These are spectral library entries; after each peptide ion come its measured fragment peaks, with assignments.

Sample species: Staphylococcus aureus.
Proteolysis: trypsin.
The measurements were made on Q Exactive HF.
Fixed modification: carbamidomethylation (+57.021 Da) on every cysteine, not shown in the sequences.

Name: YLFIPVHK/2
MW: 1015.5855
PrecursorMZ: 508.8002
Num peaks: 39
72.081 14 imm V
84.081 32 imm K-NH3
86.097 285 imm L/I
91.055 32
110.072 237 imm H
119.049 33
120.081 140 imm F
129.102 60 y1-H2O
130.086 25 y1-NH3
136.076 999 imm Y
138.066 24
147.113 57 y1
156.077 84
169.134 38 internal-PV-CO
197.129 33 internal-PV
201.123 12
211.144 11 internal-IP
233.165 116 internal-LF-CO
237.135 29 internal-VH
248.151 28
249.160 516 a2
261.160 62 internal-LF
265.130 51
266.161 178 y2-H2O
277.155 169 b2
284.172 325 y2
306.193 19
334.187 118 internal-PVH
352.197 50
358.212 16 internal-FIP
383.240 33 y3
393.225 35
424.222 15 b3
447.271 11 internal-IPVH
462.282 41 y4-H2O
480.293 314 y4
481.255 11
593.377 50 y5
740.445 44 y6
Certainty: confident

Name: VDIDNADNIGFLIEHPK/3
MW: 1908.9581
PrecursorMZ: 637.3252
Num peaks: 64
136.076 339
143.118 82
147.113 162 y1
158.093 72
159.092 219
169.097 135
171.113 66
173.129 120
175.119 317
177.102 59
183.113 179
183.149 62
185.165 89
187.108 127 a2
187.144 127
197.128 56
199.180 119
200.140 99
201.124 289
205.097 62
213.606 142
215.103 108 b2
215.139 77
226.118 124
228.135 138
229.119 235
230.077 146
233.165 93
235.119 69
244.166 222 y2
258.145 89
261.159 66
267.114 80
270.145 80
272.172 999
279.134 460
286.140 122
296.197 82
297.156 139
300.156 100
301.114 78
312.177 104 y5++
318.182 61
341.218 70
380.192 61
381.224 105 y3
439.254 67
508.286 78
510.267 119 y4
589.287 66
623.353 134 y5
697.370 116
728.366 62
736.436 102 y6
773.416 59
779.442 125
819.418 57
841.451 57
848.436 116 y15++
878.512 94
883.501 58 y7
887.457 97
940.526 237 y8
961.523 83
Certainty: confident

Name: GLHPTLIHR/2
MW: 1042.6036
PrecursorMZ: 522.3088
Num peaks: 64
84.081 63
86.097 197 imm L/I
87.056 32
88.040 17
110.072 318 imm H
115.051 97
120.081 27
129.102 108
130.087 34
136.076 35
147.113 69
157.061 158
158.093 27 y1-NH3
167.045 60
169.097 17
171.113 18 b2
174.087 81
175.119 76 y1
181.097 17
184.072 26
185.056 150
185.165 48
186.124 69
188.103 20
202.083 999
204.134 243
213.087 31
213.160 22
214.119 34
216.098 41
221.103 17
228.134 50
235.118 21
249.099 21
256.129 201
270.109 38
273.156 57
283.140 23
284.124 54
288.119 63
290.161 90 b3-H2O
301.151 208
305.161 19
308.172 36 b3
310.176 27
314.135 19
319.161 143
327.203 17
329.182 26
369.213 55
380.193 16
398.203 170
409.221 16
416.214 572
499.251 41
517.262 72
613.294 44
614.277 35
631.304 92
639.395 18 y5
726.377 21
736.446 112 y6
744.389 91
843.457 24
Certainty: confident

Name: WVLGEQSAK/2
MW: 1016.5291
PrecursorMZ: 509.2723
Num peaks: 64
72.081 203 imm V
74.061 93
84.045 120 imm E-H2O
84.081 221 imm K-NH3
86.097 818 imm L/I
87.056 79
101.071 178 imm Q
102.055 84 imm E
110.072 118
120.081 174
127.087 87
128.107 64
129.102 338 y1-H2O
130.065 336
130.087 139 y1-NH3
131.118 63
132.081 282
136.076 158
144.081 64
145.097 255
147.113 289 y1
158.092 55
159.077 60
159.092 807 imm W
169.134 55
170.060 690
171.113 73
173.092 88
173.129 857
175.119 183
184.112 60
186.128 387
187.072 151
187.087 298
196.112 93
197.129 59
198.088 61
198.128 87
201.124 160 y2-NH3
213.139 288
216.098 53
218.150 107 y2
240.098 56
241.134 793
258.109 61
258.160 999 a2
260.197 52
269.128 142
286.155 138 b2
300.156 95 internal-LGE
305.182 253 y3
315.130 105 internal-GEQ
327.130 57
343.235 114
394.228 81
415.230 82 y4-H2O
416.213 125 y4-NH3
428.215 54 internal-LGEQ
433.241 116 y4
616.349 72
619.305 296 y6
732.389 444 y7
816.466 101
831.457 108 y8
Certainty: confident